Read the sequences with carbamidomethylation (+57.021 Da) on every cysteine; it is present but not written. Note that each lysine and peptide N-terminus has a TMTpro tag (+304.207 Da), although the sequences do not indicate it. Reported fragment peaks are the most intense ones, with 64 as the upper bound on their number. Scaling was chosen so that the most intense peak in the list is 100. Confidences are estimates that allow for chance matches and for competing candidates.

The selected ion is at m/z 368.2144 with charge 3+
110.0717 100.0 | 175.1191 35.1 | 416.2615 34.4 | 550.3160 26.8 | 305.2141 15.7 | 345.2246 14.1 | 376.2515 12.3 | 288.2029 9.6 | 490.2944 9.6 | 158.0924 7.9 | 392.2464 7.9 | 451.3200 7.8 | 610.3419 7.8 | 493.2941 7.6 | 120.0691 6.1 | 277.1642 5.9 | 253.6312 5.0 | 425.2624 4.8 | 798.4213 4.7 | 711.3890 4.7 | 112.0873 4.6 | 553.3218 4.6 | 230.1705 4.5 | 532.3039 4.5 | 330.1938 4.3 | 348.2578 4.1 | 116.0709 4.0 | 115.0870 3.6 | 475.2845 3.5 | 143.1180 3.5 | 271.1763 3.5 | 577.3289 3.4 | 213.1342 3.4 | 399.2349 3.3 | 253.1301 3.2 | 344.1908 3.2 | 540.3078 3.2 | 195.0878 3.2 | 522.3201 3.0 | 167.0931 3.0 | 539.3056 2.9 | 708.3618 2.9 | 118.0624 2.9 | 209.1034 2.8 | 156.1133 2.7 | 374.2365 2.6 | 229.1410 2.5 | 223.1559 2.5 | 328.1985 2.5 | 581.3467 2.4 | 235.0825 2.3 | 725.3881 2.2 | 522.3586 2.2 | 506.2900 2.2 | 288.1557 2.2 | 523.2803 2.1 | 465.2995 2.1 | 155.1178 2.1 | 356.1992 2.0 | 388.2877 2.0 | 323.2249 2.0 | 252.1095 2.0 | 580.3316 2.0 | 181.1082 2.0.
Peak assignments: 175.1191 is y1 +R, 288.2029 is y2 +I, 345.2246 is y3 +G, 416.2615 is y4 +A, 553.3218 is y5 +H, 277.1642 is y5++, 610.3419 is y6 +G, 711.3890 is y7 +T, 356.1992 is y7++, 392.2464 is b1 +S, 493.2941 is b2 +T, 550.3160 is b3 +G, 344.1908 is b4++ +H, 158.0924 is y1-NH3, 271.1763 is y2-NH3, 328.1985 is y3-NH3, 399.2349 is y4-NH3, 475.2845 is b2-H2O, 532.3039 is b3-H2O, 465.2995 is a2, 522.3201 is a3, 167.0931 is int GH-CO, 181.1082 is int HA-CO, 195.0878 is int GH, 209.1034 is int HA, 110.0717 is imm(H), 112.0873 is imm(R-NH3), 305.2141 is tag ion
Sequence: STGHAGIR (0.99)
Modified residues: only the fixed ones
Formula: C40[13C]7H80N14[15N]2O14
Calculated monoisotopic mass: 1101.6215 Da
Error: -0.2 ppm
Bond coverage: 7 of 7
Neutral mass: 1101.621 Da
Stretches of unproven order: none

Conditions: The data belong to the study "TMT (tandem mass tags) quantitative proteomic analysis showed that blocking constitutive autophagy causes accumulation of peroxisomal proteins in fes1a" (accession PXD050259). Sample source (organism): Arabidopsis thaliana. Sample details: material: seedlings; medium: MS solid medium. The proteins were cleaved with trypsin. Instrument and fragmentation method: Q Exactive HF, HCD.